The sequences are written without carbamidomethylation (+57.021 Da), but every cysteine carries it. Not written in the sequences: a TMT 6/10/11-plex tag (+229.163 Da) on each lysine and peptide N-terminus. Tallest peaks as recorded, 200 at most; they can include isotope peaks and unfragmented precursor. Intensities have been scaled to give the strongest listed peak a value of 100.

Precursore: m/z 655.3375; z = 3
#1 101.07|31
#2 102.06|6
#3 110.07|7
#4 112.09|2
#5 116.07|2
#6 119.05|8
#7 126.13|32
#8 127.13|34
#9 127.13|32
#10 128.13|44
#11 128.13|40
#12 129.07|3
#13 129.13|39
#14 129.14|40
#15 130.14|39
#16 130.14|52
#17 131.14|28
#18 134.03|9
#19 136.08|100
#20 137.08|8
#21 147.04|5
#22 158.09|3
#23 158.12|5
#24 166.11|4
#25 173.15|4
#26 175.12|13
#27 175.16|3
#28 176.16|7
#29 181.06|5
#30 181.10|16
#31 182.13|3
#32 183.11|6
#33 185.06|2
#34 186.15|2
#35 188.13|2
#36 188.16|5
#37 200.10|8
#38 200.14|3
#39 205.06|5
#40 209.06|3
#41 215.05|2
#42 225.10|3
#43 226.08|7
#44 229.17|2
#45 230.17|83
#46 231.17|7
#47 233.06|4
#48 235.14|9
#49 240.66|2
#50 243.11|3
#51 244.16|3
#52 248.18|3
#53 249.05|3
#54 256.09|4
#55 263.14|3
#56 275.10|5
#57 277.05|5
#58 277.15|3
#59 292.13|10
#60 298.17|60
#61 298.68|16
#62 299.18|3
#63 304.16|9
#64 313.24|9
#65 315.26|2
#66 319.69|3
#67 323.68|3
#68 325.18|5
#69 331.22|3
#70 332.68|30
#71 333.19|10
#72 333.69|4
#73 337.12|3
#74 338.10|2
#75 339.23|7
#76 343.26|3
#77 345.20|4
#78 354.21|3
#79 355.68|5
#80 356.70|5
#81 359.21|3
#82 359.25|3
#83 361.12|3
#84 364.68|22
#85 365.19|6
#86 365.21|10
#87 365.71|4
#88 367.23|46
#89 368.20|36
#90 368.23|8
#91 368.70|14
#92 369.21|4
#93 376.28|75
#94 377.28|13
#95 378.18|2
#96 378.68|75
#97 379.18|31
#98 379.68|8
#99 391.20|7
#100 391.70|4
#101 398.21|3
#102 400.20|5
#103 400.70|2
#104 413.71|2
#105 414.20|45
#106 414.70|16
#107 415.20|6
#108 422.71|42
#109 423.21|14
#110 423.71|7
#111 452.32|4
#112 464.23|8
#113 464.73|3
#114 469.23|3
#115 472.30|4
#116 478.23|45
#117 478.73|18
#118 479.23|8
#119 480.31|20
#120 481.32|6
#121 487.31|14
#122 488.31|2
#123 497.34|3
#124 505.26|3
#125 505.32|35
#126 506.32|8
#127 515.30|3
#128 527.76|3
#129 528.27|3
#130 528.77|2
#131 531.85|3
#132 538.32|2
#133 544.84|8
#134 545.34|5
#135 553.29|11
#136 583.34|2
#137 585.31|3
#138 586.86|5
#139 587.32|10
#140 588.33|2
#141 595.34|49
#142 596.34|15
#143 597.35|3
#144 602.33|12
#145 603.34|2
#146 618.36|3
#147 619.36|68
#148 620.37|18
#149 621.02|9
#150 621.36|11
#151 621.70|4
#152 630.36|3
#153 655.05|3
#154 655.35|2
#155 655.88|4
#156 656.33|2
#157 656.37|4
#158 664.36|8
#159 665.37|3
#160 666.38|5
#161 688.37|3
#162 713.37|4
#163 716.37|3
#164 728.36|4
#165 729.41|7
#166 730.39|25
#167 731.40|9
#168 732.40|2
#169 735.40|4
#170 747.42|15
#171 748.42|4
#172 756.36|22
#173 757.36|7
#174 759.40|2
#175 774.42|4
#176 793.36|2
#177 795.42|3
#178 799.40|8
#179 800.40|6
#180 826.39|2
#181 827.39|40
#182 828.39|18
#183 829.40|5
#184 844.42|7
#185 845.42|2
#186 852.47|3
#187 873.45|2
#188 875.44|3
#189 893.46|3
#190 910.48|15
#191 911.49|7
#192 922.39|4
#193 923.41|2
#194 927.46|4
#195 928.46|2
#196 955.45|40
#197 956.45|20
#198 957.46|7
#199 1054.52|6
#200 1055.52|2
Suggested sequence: none found
Measured neutral mass: 1962.991 Da

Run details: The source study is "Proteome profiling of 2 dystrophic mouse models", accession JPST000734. The analysed material came from Mus musculus. Sample details: strain: C57BL/6 background; material: tibialis anterior muscle; health: mixed: healthy and Duchenne muscular dystrophy models; time: 16 weeks of age; multiplexed genotypes: wild type, mdx, mdx52 (3 mice each); fraction: IEF fraction 45. The proteins were cleaved with trypsin. These are HCD spectra acquired on Q Exactive.